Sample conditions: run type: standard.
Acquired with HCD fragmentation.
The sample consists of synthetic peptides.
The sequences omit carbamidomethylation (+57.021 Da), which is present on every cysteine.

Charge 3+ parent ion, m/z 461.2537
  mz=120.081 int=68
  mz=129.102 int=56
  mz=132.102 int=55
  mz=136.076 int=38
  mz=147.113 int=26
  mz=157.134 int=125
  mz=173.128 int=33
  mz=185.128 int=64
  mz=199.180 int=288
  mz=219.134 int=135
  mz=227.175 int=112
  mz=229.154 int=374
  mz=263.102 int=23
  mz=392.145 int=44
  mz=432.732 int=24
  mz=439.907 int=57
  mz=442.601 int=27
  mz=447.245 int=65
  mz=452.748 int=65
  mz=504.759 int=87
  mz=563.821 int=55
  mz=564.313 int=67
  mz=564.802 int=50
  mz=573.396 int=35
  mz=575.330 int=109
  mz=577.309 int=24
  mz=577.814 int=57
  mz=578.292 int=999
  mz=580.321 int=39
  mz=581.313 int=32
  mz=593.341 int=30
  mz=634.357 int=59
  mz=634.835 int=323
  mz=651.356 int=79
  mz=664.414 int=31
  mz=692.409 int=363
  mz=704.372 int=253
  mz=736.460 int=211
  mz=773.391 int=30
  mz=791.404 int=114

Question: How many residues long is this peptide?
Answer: 11 residues in total.

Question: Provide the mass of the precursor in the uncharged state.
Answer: Result 1380.739 Da; calc: (m/z − 1.00728) × 3.

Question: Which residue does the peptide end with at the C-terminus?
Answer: Residue: arginine (R).

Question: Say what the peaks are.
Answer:
ion	m/z
y4	580.321
y5 +A	651.356
y7²⁺ +EI	447.245
y8²⁺ +D	504.759
y9²⁺ +F	578.292
y10²⁺ +L	634.835
b2 +LL	227.175
a2	199.180
int(IA-CO)	157.134
int(IA)	185.128
int(FD)	263.102
int(FDE)	392.145
imm. F	120.081
imm. Y	136.076

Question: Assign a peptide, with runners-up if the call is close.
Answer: LLFDEIAKYNR
Probability: 99%
Also possible: none

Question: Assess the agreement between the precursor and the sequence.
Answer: The m/z should be 461.2540 in theory, so the error is -0.6 ppm.

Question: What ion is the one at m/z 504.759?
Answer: m/z 504.759 = y8²⁺; the last 8 residues (DEIAKYNR), charge 2+.

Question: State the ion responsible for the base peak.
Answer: At m/z 578.292 the ion is y9²⁺, which denotes the last 9 residues (FDEIAKYNR), charge 2+.

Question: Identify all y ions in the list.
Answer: y4, y5, y7, y8, y9 and y10.